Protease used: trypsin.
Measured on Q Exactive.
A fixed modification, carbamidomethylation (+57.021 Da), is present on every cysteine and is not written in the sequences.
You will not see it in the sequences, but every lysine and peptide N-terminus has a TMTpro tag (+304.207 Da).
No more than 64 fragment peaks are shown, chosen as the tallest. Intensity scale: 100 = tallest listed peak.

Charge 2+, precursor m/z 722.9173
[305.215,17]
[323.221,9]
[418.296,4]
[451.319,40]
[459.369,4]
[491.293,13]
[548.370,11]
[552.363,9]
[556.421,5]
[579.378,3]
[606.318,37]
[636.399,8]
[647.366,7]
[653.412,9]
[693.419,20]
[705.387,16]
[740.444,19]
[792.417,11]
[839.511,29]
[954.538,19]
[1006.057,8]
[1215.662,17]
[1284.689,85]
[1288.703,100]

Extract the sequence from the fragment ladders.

From precursor m/z 722.9173 and charge 2+, the neutral mass comes to 1443.820 Da.

Starting from water plus a proton (19.018), the y series reads from the C-terminus:
y1 451.319: +432.301 = K(+304.21)
y2 552.363: +101.044 = T
y3 653.412: +101.049 = T
y4 740.444: +87.032 = S
y5 839.511: +99.067 = V
y6 954.538: +115.027 = D
MH+ exceeds the last y ion by 490.29, corresponding to W with the terminal +304.21

b ions, from the N-terminus, starting at a proton (1.007):
b1 491.293: +490.286 = W with the terminal +304.21
b2 606.318: +115.025 = D
b3 705.387: +99.069 = V
b4 792.417: +87.030 = S
Mass difference, last b ion to MH+ minus H2O: 634.40 = a gap that this step does not resolve

Peptide: WDVSTTK | calculated mass: 1443.822 Da.

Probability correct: 0.99
What each peak is: 451.319 is y1, 606.318 is b2, 839.511 is y5, 740.444 is y4, 954.538 is y6, 305.215 is intact tag, 705.387 is b3, 491.293 is b1, 792.417 is b4, 552.363 is y2, 653.412 is y3